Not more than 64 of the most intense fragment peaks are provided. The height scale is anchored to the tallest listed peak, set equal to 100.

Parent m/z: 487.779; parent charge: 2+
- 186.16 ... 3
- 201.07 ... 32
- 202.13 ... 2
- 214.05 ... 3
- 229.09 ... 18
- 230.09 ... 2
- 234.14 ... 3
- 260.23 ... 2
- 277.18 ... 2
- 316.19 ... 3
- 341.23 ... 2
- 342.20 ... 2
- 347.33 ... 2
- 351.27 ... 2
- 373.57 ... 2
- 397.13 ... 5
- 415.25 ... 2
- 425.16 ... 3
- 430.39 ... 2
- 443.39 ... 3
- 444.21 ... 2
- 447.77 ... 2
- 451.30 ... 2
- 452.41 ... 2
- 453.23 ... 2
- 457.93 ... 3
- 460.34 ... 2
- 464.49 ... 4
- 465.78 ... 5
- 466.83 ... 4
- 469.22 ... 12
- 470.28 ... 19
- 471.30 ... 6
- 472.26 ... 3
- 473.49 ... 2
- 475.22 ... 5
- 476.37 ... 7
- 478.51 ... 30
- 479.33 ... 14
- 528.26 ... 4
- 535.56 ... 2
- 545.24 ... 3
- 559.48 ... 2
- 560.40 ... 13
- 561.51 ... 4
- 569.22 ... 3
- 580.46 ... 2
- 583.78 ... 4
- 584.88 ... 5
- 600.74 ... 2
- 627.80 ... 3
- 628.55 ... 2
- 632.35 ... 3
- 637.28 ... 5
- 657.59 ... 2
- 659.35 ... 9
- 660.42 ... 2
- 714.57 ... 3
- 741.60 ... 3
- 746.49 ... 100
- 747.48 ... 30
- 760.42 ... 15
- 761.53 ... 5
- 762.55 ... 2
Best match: DISVNVISK [very strong, 98%]
Modifications: none
Molecular formula: C42H75N11O15
Calculated monoisotopic mass: 973.5444 Da
Cleavages seen: 5 of 8
Protein's organism: Clostridioides difficile
Annotated peaks:
201.07	a2
229.09	b2
234.14	y2
316.19	b3
347.33	y3
397.13	b4-H2O
478.51	prec-H2O++
560.40	y5
561.51	y5 iso1
659.35	y6
660.42	y6 iso1
741.60	b7
746.49	y7
747.48	y7 iso1

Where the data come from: The sample originates from Clostridioides difficile 050-P50-2011. The sample: material: cells (cytoplasmic proteome); genotype: wild type; treatment: high iron; dose: 15 µM iron; time: exponential growth phase; medium: Clostridium difficile minimal medium (CDMM). Protease: trypsin. Spectra were acquired by CID fragmentation; the instrument was LTQ Orbitrap Elite. Fragment masses are of low resolution, good to about 0.5 m/z.